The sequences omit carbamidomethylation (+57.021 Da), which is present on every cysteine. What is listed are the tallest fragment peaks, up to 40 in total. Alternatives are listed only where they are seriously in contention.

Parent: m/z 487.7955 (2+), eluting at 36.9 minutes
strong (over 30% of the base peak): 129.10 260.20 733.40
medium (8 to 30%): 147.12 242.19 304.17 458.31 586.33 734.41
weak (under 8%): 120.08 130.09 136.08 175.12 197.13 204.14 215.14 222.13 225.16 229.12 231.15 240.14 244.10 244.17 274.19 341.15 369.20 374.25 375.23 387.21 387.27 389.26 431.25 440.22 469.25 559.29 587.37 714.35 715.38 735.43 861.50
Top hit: IKFPDGAVK [almost certain, 99%]
Precursor mass error: +17.2 ppm
Intensity explained: 62%
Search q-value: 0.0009
Species: Brochothrix thermosphacta
Neutral mass: 973.576 Da
Assignments:
120.08: imm(F)
129.10: y1-H2O
130.09: y1-NH3
147.12: y1
225.16: b2-NH3
242.19: b2
244.10: int DGA
341.15: int PDGA
374.25: y4
389.26: b3
431.25: y8++
440.22: int PDGAV
586.33: y6
715.38: y7-H2O
733.40: y7
861.50: y8

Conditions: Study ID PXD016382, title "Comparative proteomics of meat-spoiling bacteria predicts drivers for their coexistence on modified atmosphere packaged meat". Sample details: material: bacterial cells; medium: meat simulation medium; time: exponential growth phase. The proteins had been digested by trypsin. Mass spectrometer: Q Exactive HF-X. Fragmentation method: HCD.